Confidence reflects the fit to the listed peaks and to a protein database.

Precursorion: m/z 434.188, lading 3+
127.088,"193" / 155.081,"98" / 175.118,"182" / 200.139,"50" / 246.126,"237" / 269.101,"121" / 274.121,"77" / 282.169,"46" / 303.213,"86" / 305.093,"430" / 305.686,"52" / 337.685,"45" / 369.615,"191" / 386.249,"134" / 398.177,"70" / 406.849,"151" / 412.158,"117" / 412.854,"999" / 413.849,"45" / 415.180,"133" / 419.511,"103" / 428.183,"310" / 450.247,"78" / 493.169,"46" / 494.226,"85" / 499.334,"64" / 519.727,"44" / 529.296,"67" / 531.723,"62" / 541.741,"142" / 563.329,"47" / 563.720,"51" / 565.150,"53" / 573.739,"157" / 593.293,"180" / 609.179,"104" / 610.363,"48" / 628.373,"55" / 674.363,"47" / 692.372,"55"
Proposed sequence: GPTEADELM(ox)KR plus a calcium ion in place of two protons (+37.947 Da), site not determined - 0.90
Source protein: Glucose-6-phosphate 1-dehydrogenase (G6PD, P11413) | Species: Homo sapiens | Neutral mass: 1299.542 Da
Peaks accounted for: a2 at 127.088, b2 at 155.081, y1 at 175.118, y4^2 at 282.169, y2 at 303.213, y5-18^2 at 337.685, y3-64 at 386.249, prec-64^3 at 412.854, y10^3 at 415.180, prec-18^3 at 428.183, y3 at 450.247, y4-64 at 499.334, y9-64^2 at 541.741, y4 at 563.329, b10^2 at 563.720, y9^2 at 573.739, b6 at 609.179, y5-64 at 628.373, y5-18 at 674.363, y5 at 692.372

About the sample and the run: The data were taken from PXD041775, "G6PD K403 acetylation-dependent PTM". The sample derives from Homo sapiens. The study asks which posttranslational modifications of G6PD depend on acetylation of lysine 403. Site-specifically acetylated, Flag-tagged G6PD (acetyl-K403, or a control variant) was expressed in HEK293T cells by genetic code expansion, co-expressed with active Fyn kinase or catalytically inactive Fyn. It was then immunoprecipitated and analysed by LC-MS/MS for modification sites. Recorded for this sample: strain: HEK293T; material: immunoprecipitated Flag-tagged G6PD (gel band); extract: anti-Flag immunoprecipitation, in-gel tryptic digest. Protease for the digest: trypsin. Instrument: Q Exactive; fragmentation: HCD.